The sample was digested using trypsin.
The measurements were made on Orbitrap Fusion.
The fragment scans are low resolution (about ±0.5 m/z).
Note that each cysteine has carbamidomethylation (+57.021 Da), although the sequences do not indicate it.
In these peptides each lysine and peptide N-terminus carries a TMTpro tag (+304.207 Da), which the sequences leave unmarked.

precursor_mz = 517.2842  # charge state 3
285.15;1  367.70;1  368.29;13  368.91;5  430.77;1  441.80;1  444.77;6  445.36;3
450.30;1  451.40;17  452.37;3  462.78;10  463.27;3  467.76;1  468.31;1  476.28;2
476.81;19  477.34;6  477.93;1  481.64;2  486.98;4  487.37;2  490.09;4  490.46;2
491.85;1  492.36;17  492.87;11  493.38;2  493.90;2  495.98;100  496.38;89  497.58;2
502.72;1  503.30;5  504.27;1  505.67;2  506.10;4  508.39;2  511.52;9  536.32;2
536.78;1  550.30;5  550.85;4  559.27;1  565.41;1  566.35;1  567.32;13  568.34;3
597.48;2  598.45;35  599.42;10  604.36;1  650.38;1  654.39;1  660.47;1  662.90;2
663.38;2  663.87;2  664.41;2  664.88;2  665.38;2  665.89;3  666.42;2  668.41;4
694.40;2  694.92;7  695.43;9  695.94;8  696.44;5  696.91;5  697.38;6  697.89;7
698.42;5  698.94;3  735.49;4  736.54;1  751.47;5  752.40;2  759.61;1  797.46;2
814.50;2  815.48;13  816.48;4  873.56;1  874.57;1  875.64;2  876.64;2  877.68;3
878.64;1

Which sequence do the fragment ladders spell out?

A precursor at m/z 517.2842 with charge 3+ means a neutral mass of 1548.831 Da.

y ladder from the C-terminus, baseline water + proton = 19.018:
y1 451.40: +432.38 = K(+304.21)
y2 598.45: +147.05 = F
y3 735.49: +137.04 = H
From the end of the y ladder to the whole peptide (MH+): 814.35 = a stretch of undetermined residues

With a proton (1.007) as the starting point, the b ladder from the N-terminus reads:
b2 567.32: +566.31 = possibly D + F, or D + M(+15.99), or M + M, or V + Y, after taking off the terminal +304.21
b3 668.41: +101.09 = T
b4 815.48: +147.07 = F
Interval from the last b ion to the full peptide (MH+ less H2O): 716.35 = a stretch of undetermined residues

So far the sequence reads <gap 566.31>TFHFK, with masses in place of the unread parts.

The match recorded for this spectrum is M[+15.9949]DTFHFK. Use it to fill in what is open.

The gap of 566.31 is [+304.2071]-M[+15.9949]D, calculated 566.269.
Peptide mass: 1548.826 Da (calculated).

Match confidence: 99%
Fragment ions: 368.29 (y3++), 451.40 (y1), 476.81 (b5++), 492.36 (y5++), 511.52 (parent-H2O+++), 567.32 (b2), 568.34 (b2 isotope), 598.45 (y2), 599.42 (y2 isotope), 668.41 (b3), 735.49 (y3), 736.54 (y3 isotope), 815.48 (b4), 816.48 (b4 isotope)